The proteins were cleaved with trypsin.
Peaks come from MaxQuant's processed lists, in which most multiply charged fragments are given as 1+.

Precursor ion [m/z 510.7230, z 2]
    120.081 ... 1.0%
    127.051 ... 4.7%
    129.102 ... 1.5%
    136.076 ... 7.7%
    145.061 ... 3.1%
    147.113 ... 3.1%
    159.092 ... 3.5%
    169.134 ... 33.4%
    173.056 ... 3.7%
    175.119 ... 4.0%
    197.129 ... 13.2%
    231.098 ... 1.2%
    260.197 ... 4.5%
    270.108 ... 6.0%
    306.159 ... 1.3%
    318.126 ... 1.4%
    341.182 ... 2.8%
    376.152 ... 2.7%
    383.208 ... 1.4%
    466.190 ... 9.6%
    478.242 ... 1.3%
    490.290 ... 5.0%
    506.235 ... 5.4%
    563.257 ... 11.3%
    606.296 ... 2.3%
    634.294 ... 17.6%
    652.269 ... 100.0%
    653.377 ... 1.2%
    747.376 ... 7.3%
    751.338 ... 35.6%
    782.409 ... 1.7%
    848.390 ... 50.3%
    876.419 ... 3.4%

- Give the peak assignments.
  a_2 (145.061) | W immonium (159.092) | PV-CO internal (169.134) | b_2 (173.056) | y_1 (175.119) | PV internal (197.129) | b_3 (270.108) | y_2 (306.159) | y_4-NH3²⁺ (318.126) | PVW internal (383.208) | y_3 (466.190) | y_4 (652.269) | y_5 (751.338) | y_6 (848.390)

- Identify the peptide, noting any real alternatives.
  1) GDPVWC[Carbamidomethyl]MR (confidence 99%)

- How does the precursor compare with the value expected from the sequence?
  Using the theoretical m/z of 510.7231, one obtains an error of -0.3 ppm.

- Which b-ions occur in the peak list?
  b2 and b3.